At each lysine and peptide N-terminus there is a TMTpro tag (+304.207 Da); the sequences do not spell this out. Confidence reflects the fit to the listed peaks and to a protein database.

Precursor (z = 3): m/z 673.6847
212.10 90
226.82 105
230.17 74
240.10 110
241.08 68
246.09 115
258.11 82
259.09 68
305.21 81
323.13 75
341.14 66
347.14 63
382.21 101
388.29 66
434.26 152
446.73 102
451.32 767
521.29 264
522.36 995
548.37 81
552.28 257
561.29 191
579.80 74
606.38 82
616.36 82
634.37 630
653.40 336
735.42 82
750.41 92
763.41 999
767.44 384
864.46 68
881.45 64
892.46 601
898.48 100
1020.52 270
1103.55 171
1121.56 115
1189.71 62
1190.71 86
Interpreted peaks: 240.10 (int EQ-H2O), 241.08 (int EE-H2O), 246.09 (int MN), 258.11 (int EQ), 259.09 (int EE), 305.21 (intact tag), 347.14 (int TMN), 434.26 (b_1), 451.32 (y_1), 521.29 (b_2), 522.36 (y_2), 606.38 (a_3), 616.36 (b_3-H2O), 634.37 (b_3), 653.40 (y_3), 735.42 (a_4), 750.41 (y_4-NH3), 763.41 (b_4), 767.44 (y_4), 864.46 (a_5), 881.45 (y_5-NH3), 892.46 (b_5), 898.48 (y_5), 1020.52 (b_6), 1103.55 (b_7-H2O), 1121.56 (b_7)
Proposed peptides:
1) ESLEEQTMNMAK (confidence 0.99)
Calculated mass: 2018.0310 Da
Cleavages seen: 11 of 11
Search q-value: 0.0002

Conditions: Protease used: trypsin. Source instrument: Orbitrap Fusion Lumos.